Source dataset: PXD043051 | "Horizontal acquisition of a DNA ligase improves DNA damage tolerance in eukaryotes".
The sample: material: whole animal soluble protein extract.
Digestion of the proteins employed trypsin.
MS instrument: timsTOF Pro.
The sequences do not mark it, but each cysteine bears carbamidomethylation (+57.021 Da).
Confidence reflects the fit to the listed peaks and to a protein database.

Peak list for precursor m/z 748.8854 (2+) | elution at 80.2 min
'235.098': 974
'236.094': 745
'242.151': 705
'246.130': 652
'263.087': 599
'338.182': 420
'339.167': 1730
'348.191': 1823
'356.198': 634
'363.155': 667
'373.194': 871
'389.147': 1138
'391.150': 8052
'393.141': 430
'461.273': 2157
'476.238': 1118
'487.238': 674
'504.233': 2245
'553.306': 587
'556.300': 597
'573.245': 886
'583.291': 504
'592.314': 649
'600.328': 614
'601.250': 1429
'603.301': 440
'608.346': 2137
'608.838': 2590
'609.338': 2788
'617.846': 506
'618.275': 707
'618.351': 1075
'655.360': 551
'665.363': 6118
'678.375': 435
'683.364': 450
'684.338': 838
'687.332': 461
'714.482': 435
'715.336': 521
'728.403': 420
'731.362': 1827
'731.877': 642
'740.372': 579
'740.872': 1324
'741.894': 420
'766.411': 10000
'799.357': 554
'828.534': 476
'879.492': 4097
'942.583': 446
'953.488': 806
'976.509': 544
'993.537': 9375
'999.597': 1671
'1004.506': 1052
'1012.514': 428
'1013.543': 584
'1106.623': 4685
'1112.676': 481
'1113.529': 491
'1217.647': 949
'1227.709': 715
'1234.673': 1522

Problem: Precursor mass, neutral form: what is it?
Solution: 1495.756 Da, obtained as 2 × (m/z − 1.00728).

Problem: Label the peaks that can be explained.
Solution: 766.411 y8 | 993.537 y10 | 391.150 b3 | 665.363 y7 | 1106.623 y11 | 879.492 y9 | 609.338 y12-NH3(2+) | 608.838 y12-H2O(2+) | 504.233 b4 | 461.273 y5 | 608.346 y6 | 731.362 b6 | 348.191 y4 | 1234.673 y12 | 601.250 b5-NH3 | 476.238 a4 | 1217.647 y12-NH3 | 373.194 internal MQI | 618.275 b5 | 242.151 internal QI | 487.238 internal MQIN | 363.155 a3 | 263.087 b2 | 740.372 prec-NH3(2+) | 976.509 y10-NH3 | 617.846 y12(2+) | 683.364 y13(2+)

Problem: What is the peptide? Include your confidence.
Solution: MMQINLTGFLGGSK
Confidence: 99%
Alternatives: none found

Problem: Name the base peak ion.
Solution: For m/z 766.411, the assignment is y8: the last 8 residues (TGFLGGSK), charge 1+.

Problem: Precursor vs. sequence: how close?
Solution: Calculated m/z: 748.8836; error: +2.4 ppm.

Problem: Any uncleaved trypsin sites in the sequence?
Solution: Missed sites: 0.

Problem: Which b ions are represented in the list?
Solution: b2, b3, b4, b5 and b6.